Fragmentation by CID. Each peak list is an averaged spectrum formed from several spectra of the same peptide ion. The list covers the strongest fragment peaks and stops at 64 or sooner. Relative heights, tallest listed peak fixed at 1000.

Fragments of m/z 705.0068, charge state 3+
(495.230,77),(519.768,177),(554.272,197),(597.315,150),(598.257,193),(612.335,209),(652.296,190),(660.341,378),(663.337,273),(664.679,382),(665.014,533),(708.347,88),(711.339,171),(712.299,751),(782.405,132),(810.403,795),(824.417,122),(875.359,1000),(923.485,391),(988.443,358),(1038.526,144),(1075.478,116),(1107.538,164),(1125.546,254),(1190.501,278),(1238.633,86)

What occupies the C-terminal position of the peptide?
Lysine (K)

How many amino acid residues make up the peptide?
Number of residues: 17.

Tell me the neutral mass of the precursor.
2111.999 Da [(m/z − 1.00728) × 3].

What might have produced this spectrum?
VPHLSEFLN[+0.9840]SLYNC[+57.0215]QYK [99%]

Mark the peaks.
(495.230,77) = unassigned,(519.768,177) = b9^2,(554.272,197) = b10-H2O^2,(597.315,150) = unassigned,(598.257,193) = y4,(612.335,209) = unassigned,(652.296,190) = y10^2,(660.341,378) = unassigned,(663.337,273) = b6,(664.679,382) = unassigned,(665.014,533) = unassigned,(708.347,88) = unassigned,(711.339,171) = internal PHLSEF,(712.299,751) = y5,(782.405,132) = a7,(810.403,795) = b7,(824.417,122) = unassigned,(875.359,1000) = y6,(923.485,391) = b8,(988.443,358) = y7,(1038.526,144) = b9,(1075.478,116) = y8,(1107.538,164) = b10-H2O,(1125.546,254) = b10,(1190.501,278) = y9,(1238.633,86) = b11